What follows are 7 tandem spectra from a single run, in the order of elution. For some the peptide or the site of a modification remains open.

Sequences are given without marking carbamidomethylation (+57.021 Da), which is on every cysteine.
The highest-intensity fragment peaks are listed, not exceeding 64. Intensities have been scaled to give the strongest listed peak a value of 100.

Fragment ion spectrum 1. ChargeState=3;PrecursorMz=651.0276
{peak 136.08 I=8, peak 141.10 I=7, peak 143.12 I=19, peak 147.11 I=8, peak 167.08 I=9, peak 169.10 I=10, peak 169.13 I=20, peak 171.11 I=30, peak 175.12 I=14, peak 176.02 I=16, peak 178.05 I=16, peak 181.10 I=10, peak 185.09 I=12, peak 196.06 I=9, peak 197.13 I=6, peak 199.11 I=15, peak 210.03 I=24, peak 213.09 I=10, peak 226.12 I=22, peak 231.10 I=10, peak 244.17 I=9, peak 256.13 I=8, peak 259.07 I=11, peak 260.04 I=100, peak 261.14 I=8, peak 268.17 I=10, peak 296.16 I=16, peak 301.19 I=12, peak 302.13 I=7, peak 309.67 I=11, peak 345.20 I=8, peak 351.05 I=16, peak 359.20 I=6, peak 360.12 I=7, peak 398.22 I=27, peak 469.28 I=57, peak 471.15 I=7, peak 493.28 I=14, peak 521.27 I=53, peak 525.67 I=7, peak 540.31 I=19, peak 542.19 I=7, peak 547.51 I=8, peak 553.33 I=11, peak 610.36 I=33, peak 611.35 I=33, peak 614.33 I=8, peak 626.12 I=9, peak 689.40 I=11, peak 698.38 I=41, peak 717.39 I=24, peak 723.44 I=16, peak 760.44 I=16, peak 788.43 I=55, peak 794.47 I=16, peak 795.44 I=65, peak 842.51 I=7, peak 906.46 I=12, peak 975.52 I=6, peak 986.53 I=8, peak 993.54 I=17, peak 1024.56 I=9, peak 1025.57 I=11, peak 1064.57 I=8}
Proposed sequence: no peptide assigned

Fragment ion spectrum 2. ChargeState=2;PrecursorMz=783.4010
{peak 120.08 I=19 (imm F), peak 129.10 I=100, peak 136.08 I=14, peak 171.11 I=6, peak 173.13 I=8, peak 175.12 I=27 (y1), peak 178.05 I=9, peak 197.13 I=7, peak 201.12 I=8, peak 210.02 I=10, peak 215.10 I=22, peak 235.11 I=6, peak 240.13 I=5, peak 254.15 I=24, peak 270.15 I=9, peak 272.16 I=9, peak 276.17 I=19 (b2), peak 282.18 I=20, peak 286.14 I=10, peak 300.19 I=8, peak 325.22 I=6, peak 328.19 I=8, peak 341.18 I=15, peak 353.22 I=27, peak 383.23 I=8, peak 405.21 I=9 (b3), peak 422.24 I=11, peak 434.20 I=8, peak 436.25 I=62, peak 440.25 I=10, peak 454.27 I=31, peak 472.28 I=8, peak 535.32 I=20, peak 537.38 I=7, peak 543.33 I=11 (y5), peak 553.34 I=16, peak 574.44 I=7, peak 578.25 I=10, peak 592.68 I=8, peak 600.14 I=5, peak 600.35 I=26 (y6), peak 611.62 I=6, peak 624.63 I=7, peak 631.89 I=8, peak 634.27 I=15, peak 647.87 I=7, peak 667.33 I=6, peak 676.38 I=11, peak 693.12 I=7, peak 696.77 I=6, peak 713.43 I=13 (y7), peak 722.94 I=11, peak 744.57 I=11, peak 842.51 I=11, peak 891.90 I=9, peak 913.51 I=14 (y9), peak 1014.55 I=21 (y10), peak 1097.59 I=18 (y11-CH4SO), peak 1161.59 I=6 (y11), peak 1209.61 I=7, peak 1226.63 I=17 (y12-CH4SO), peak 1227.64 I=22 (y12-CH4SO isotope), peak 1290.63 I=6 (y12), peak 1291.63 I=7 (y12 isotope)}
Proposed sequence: FKEM[Oxidation]TEALGPGTIR
Estimated confidence: secure, 99%

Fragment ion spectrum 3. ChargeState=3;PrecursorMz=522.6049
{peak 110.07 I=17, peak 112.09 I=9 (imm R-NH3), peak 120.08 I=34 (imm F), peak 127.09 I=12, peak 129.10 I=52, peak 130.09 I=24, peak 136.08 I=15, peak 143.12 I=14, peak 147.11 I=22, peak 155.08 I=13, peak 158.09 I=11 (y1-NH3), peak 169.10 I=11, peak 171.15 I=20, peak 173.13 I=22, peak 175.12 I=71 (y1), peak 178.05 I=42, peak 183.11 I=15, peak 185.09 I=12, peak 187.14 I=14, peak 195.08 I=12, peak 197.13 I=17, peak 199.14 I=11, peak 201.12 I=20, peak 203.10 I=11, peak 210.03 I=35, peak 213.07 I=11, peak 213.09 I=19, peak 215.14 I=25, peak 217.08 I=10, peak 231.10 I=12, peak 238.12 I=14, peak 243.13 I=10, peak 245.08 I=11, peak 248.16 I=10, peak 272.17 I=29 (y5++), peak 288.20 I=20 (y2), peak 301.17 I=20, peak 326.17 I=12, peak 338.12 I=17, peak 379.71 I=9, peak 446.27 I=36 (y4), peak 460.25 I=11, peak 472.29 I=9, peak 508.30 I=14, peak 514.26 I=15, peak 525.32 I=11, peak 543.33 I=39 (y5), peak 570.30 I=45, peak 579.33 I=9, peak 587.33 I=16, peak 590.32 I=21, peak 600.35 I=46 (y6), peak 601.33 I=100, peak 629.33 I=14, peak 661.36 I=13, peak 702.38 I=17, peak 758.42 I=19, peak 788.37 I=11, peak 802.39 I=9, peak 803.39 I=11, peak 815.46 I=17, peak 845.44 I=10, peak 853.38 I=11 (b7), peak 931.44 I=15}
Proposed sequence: FKEM[Oxidation]TEALGPGTIR
Estimated confidence: probable, 90%

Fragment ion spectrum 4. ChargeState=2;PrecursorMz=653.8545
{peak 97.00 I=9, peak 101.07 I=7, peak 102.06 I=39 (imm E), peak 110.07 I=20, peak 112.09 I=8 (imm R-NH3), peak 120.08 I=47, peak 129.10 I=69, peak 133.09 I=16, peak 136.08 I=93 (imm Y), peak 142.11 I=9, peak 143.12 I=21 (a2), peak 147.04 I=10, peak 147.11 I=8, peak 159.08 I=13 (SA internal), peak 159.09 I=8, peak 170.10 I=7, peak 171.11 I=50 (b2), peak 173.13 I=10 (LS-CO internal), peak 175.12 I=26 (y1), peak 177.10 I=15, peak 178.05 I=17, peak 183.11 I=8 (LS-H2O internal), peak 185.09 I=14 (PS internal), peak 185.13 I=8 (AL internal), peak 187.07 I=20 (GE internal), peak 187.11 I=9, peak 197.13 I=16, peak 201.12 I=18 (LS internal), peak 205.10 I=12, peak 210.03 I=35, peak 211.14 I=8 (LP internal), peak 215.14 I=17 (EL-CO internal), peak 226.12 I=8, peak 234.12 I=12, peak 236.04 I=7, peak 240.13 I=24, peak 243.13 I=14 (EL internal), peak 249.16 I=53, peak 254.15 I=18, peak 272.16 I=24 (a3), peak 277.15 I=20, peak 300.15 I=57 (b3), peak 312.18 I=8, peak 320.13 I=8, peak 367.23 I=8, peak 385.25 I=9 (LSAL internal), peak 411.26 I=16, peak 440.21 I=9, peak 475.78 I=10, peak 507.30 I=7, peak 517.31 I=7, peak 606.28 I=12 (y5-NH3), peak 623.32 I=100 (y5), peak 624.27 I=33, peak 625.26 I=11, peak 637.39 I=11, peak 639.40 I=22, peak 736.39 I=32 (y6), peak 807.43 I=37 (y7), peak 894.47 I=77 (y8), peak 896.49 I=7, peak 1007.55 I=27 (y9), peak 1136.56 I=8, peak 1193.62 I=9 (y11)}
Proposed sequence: LGELSALPSTYR
Estimated confidence: secure, 99%

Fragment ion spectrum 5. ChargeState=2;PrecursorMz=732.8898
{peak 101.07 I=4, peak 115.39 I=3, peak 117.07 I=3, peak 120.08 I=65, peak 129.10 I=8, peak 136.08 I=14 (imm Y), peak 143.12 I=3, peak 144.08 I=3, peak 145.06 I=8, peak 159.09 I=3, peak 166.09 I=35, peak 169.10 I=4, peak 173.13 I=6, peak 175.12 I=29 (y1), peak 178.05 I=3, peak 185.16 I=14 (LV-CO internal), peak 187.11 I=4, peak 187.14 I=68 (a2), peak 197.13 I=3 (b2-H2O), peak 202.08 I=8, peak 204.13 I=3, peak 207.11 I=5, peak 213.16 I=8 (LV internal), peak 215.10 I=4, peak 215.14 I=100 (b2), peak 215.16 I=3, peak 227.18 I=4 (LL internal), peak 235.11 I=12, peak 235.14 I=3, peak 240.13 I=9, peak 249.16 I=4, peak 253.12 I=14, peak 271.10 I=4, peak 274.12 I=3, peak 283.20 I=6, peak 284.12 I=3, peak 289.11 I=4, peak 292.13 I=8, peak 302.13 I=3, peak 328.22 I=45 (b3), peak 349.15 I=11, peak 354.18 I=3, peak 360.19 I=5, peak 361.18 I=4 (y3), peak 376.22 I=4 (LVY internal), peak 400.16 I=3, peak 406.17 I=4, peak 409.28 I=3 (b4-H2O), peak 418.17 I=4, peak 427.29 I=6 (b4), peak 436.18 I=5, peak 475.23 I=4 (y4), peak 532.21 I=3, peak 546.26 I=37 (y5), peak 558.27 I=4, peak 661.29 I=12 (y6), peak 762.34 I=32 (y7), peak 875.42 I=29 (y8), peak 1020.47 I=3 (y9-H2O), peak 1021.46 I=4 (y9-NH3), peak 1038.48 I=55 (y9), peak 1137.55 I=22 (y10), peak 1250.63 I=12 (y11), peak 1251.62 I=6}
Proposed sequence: TLLVYLTDANADR
Estimated confidence: secure, 99%

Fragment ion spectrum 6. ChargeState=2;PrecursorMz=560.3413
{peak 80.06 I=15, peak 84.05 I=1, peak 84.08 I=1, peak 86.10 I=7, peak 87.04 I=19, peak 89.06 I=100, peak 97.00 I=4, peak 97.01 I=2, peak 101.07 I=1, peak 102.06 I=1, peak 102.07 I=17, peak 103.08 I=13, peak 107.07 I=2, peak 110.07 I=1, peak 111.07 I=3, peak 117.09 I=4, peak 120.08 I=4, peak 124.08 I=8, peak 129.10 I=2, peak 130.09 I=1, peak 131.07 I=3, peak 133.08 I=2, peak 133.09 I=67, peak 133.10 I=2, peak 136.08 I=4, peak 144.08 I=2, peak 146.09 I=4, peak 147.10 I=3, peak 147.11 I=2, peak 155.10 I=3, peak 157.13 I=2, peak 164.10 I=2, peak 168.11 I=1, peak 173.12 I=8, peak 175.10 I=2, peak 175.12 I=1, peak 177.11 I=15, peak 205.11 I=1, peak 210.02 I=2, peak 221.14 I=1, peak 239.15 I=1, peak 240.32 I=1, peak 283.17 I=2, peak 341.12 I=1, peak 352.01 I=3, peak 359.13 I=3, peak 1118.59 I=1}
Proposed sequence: none found

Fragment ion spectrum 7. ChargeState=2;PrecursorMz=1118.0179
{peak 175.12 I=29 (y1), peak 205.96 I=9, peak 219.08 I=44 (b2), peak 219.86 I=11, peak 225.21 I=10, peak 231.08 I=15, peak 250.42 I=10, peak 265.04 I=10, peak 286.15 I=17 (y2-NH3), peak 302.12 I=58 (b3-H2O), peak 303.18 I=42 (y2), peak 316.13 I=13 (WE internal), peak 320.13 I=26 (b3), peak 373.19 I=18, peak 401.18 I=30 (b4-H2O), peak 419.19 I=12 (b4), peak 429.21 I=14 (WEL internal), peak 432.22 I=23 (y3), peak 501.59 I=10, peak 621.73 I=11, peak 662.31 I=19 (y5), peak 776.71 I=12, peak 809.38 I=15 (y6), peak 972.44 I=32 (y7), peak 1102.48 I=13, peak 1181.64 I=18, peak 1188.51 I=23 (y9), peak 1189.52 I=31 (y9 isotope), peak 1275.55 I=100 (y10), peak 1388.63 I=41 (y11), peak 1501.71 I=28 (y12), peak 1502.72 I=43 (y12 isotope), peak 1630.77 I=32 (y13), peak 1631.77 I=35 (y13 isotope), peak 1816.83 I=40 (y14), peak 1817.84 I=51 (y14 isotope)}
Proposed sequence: AM[Oxidation]TVWELISSEYFTEEQR
Estimated confidence: secure, 99%

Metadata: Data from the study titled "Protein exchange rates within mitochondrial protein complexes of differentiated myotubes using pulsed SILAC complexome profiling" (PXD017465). Taxon: Mus musculus. Recorded for this sample: strain: C2C12; material: differentiated myotubes, mitochondrial fraction; treatment: pulsed SILAC heavy arginine and lysine; time: 6 hours labelling. Peptides were generated by digestion with trypsin. Which instrument and fragmentation? Q Exactive and HCD.